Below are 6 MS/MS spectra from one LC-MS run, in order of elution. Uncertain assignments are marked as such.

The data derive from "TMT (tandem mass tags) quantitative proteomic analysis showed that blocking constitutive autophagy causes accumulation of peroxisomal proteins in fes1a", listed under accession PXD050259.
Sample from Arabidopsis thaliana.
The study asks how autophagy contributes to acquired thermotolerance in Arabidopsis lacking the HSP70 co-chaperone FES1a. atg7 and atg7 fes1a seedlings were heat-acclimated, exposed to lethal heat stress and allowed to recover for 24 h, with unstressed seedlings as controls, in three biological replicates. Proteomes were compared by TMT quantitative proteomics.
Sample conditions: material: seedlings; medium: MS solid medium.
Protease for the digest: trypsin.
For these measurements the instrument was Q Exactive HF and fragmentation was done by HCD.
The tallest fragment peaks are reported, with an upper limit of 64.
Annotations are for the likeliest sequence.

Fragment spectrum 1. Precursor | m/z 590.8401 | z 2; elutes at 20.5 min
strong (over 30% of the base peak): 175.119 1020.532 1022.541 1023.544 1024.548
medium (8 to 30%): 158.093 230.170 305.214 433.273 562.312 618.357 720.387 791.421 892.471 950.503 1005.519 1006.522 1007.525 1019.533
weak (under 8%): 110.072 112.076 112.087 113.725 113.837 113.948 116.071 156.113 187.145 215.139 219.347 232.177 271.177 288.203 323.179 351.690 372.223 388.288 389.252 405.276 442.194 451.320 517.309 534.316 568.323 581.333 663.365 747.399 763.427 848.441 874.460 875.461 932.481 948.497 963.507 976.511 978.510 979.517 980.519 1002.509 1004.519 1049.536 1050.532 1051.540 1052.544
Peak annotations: 175.119 [y(1)+]; 288.203 [y(2)+]; 389.252 [y(3)+]; 517.309 [y(5)+]; 618.357 [y(6)+]; 747.399 [y(7)+]; 433.273 [b(1)+]; 562.312 [b(2)+]; 663.365 [b(3)+]; 720.387 [b(4)+]; 791.421 [b(5)+]; 892.471 [b(6)+]; 158.093 [y(1)-NH3+]; 271.177 [y(2)-NH3+]; 372.223 [y(3)-NH3+]; 874.460 [b(6)-H2O+]; 405.276 [a(1)+]; 534.316 [a(2)+]; 763.427 [a(5)+]; 581.333 [precursor-H2O++]; 112.087 [imm(R-NH3)]; 305.214 [intact tag]; 875.461 [b(6)-H2O+ isotope]
ID: [+304.2071]-QETGATIR with an M+1 precursor - 99%
Mods: a TMTpro tag on the N-terminus; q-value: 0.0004; Residues the ladder does not order: none

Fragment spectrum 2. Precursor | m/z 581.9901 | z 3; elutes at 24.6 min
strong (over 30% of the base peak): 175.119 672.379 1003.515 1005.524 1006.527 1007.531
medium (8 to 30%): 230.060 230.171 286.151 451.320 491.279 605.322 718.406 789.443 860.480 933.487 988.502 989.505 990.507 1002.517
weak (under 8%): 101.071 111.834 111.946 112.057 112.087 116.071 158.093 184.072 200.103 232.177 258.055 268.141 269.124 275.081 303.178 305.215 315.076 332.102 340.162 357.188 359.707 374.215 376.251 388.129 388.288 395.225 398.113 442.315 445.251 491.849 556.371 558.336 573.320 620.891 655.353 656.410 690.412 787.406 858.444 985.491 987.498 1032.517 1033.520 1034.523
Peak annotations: 451.320 [y(1)+]; 442.315 [y(2)++]; 491.849 [y(3)++]; 556.371 [y(4)++]; 620.891 [y(5)++]; 656.410 [y(6)++]; 275.081 [b(2)+]; 332.102 [b(3)+]; 258.055 [b(2)-NH3+]; 315.076 [b(3)-NH3+]; 305.215 [intact tag]
ID: C[+57.0215]NGTAEEVK[+304.2071]K[+304.2071] - 90%
Mods: carbamidomethylation on C1, a TMTpro tag on K9 and a TMTpro tag on K10; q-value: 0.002; Residues the ladder does not order: C1-N2

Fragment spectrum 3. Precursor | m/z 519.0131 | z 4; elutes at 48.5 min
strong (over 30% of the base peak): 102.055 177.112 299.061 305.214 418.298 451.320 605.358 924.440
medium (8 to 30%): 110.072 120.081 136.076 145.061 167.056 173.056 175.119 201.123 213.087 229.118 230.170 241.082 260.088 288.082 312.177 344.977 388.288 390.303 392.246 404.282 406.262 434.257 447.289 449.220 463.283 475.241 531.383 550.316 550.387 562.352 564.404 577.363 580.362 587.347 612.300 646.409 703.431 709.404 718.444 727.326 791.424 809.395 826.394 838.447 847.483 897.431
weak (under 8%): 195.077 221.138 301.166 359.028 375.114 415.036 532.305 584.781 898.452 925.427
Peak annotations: 175.119 [y(1)+]; 312.177 [y(2)+]; 475.241 [y(3)+]; 612.300 [y(4)+]; 727.326 [y(5)+]; 826.394 [y(6)+]; 897.431 [y(7)+]; 449.220 [y(7)++]; 584.781 [y(10)++]; 418.298 [b(1)+]; 531.383 [b(2)+]; 646.409 [b(3)+]; 703.431 [b(4)+]; 390.303 [a(1)+]; 260.088 [int(DGS)]; 288.082 [int(N[+0.9840]GD)]; 375.114 [int(DGSN[+0.9840])]; 110.072 [imm(H)]; 136.076 [imm(Y)]; 305.214 [intact tag]
ID: [+304.2071]-ILDGSN[+0.9840]GDVAVDHYHR - 90%
Mods: a TMTpro tag on the N-terminus and deamidation on N6; Residues the ladder does not order: S5-N6, G7-V9

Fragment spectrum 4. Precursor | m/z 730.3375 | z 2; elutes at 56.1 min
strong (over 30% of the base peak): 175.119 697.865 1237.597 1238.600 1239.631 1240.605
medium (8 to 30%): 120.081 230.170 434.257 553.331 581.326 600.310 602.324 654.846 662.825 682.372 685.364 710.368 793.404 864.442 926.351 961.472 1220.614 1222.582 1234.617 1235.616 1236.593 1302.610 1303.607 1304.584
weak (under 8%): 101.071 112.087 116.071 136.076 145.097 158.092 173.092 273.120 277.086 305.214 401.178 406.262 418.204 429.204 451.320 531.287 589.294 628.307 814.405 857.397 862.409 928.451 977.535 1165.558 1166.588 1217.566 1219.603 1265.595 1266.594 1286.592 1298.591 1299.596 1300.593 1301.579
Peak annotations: 175.119 [y(1)+]; 926.351 [y(7)+]; 864.442 [b(5)+]; 158.092 [y(1)-NH3+]; 112.087 [imm(R-NH3)]; 305.214 [intact tag]
ID: [+304.2071]-LDMAEEC[+57.0215]MR with an M+1 precursor - 30%

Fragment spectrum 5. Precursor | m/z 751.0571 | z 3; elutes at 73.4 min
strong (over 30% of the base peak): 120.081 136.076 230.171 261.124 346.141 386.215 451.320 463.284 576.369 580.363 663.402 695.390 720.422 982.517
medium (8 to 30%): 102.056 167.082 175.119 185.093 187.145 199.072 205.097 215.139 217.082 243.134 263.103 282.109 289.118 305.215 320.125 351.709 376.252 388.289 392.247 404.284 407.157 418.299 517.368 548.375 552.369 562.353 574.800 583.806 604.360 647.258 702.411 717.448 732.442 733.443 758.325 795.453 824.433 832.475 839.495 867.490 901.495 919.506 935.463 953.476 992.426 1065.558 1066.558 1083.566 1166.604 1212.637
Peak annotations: 451.320 [y(1)+]; 580.363 [y(2)+]; 695.390 [y(3)+]; 824.433 [y(4)+]; 953.476 [y(5)+]; 1066.558 [y(6)+]; 392.247 [b(1)+]; 463.284 [b(2)+]; 576.369 [b(3)+]; 663.402 [b(4)+]; 720.422 [b(5)+]; 867.490 [b(6)+]; 982.517 [b(7)+]; 1083.566 [b(8)+]; 562.353 [y(2)-H2O+]; 935.463 [y(5)-H2O+]; 702.411 [b(5)-H2O+]; 1065.558 [b(8)-H2O+]; 1166.604 [b(9)-H2O+]; 548.375 [a(3)+]; 839.495 [a(6)+]; 187.145 [int(TI-CO)]; 199.072 [int(DT-H2O)]; 205.097 [int(GF)]; 215.139 [int(TI)]; 217.082 [int(DT)]; 243.134 [int(IE)]; 263.103 [int(FD)]; 320.125 [int(GFD)]; 407.157 [int(SGFD)]; 102.056 [imm(E)]; 120.081 [imm(F)]; 305.215 [intact tag]
ID: [+304.2071]-SALSGFDTTIEEDEK[+304.2071] with an M+1 precursor - 99%
Mods: a TMTpro tag on the N-terminus and a TMTpro tag on K15; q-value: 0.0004; Residues the ladder does not order: none

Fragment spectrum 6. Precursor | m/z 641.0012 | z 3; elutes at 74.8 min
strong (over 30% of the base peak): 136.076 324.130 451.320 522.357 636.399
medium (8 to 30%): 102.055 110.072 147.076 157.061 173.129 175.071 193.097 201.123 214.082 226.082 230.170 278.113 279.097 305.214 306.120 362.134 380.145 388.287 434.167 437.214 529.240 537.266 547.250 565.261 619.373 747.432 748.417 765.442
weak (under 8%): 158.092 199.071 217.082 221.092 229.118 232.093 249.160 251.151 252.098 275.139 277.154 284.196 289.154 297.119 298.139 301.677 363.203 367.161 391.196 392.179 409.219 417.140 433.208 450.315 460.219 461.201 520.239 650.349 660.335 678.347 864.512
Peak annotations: 451.320 [y(1)+]; 522.357 [y(2)+]; 636.399 [y(3)+]; 765.442 [y(4)+]; 864.512 [y(5)+]; 175.071 [b(2)+]; 232.093 [b(3)+]; 565.261 [b(6)+]; 678.347 [b(7)+]; 619.373 [y(3)-NH3+]; 747.432 [y(4)-H2O+]; 748.417 [y(4)-NH3+]; 157.061 [b(2)-H2O+]; 214.082 [b(3)-H2O+]; 434.167 [b(5)-H2O+]; 547.250 [b(6)-H2O+]; 660.335 [b(7)-H2O+]; 147.076 [a(2)+]; 537.266 [a(6)+]; 650.349 [a(7)+]; 173.129 [int(TV-CO)]; 193.097 [int(GY-CO)]; 199.071 [int(DT-H2O)]; 201.123 [int(TV)]; 217.082 [int(DT)]; 221.092 [int(GY)]; 229.118 [int(VE)]; 249.160 [int(IY-CO)]; 277.154 [int(IY)]; 278.113 [int(GYG)]; 279.097 [int(YD)]; 284.196 [int(GLI)]; 362.134 [int(YDT-H2O)]; 380.145 [int(YDT)]; 391.196 [int(GYGL)]; 392.179 [int(IYD)]; 102.055 [imm(E)]; 136.076 [imm(Y)]; 305.214 [intact tag]
ID: SSGYGLIYDTVENAK[+304.2071] - 99%
Mods: a TMTpro tag on K15; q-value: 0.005; Residues the ladder does not order: Y4-L6, Y8-T10